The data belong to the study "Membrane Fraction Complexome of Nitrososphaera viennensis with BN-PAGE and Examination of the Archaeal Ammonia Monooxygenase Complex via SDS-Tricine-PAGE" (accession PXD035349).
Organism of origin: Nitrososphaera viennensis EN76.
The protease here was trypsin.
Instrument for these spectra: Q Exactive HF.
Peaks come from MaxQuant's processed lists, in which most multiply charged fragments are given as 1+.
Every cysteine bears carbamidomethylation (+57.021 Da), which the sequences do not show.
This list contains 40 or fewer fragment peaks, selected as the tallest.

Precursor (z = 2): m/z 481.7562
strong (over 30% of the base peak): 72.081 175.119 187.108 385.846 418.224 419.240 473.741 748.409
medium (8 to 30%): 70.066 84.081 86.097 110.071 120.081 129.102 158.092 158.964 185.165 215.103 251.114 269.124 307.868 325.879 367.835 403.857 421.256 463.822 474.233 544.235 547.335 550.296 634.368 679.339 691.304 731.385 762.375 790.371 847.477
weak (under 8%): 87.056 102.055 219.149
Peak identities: y1 = 175.12; y3 = 419.24; y4 = 547.34; y5 = 634.37; y6 = 748.41; y7 = 847.48; b2 = 215.10; y1-NH3 = 158.09; y6-NH3 = 731.39; a2 = 187.11; P immonium = 70.07; V immonium = 72.08; K-NH3 immonium = 84.08; N immonium = 87.06; F immonium = 120.08
Best match: DVNSKPFR (prob. 0.99)
Modified residues: none
Chemical formula: C42H67N13O13
Theoretical neutral mass: 961.4981 Da
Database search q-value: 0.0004
Protein: HTH marR-type domain-containing protein (NVIE_020510, A0A060HS29)
Residues the ladder does not order: P6-F7